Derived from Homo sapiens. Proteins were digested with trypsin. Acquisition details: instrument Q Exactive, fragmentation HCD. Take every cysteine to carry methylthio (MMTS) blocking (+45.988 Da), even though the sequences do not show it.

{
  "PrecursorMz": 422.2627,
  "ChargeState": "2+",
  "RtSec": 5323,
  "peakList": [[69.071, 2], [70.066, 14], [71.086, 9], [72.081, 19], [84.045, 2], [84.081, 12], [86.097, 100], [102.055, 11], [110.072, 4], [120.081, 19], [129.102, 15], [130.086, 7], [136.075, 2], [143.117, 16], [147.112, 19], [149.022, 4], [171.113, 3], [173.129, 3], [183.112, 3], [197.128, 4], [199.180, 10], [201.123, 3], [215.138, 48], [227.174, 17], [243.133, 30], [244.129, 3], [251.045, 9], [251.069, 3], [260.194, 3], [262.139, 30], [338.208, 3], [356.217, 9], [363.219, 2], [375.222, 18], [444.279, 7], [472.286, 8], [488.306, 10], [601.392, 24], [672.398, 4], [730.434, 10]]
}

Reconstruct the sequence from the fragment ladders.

The precursor ion (m/z 422.2627, charge 2+) has a neutral mass of 842.511 Da.

y series | from C-terminus | start H2O + H+ (19.018):
y1 147.112: +128.094 = K
y2 262.139: +115.027 = D
y3 375.222: +113.083 = L/I
y4 488.306: +113.084 = L/I
y5 601.392: +113.086 = L/I
y6 730.434: +129.042 = E
From the last y ion to the intact peptide (MH+): 113.08 = L/I

From the N-terminus, the b series, with one proton (1.007) as its origin:
b2 243.133: +242.126 = a gap (could be E + L/I, or K + N, in either order)
b3 356.217: +113.084 = L/I

The matching sequence is LELLIDK, which has a calculated mass of 842.511 Da. The masses do not tell L from I, so that choice is not read from the ladders.

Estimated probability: 99%
Ion assignments:
  84.045 E-H2O immonium
  84.081 K-NH3 immonium
  86.097 L/I immonium
  102.055 E immonium
  129.102 y1-H2O
  130.086 y1-NH3
  147.112 y1
  199.180 int. LL-CO
  215.138 a2
  227.174 int. LL
  243.133 b2
  244.129 y2-H2O
  262.139 y2
  338.208 b3-H2O
  356.217 b3
  375.222 y3
  488.306 y4
  601.392 y5
  730.434 y6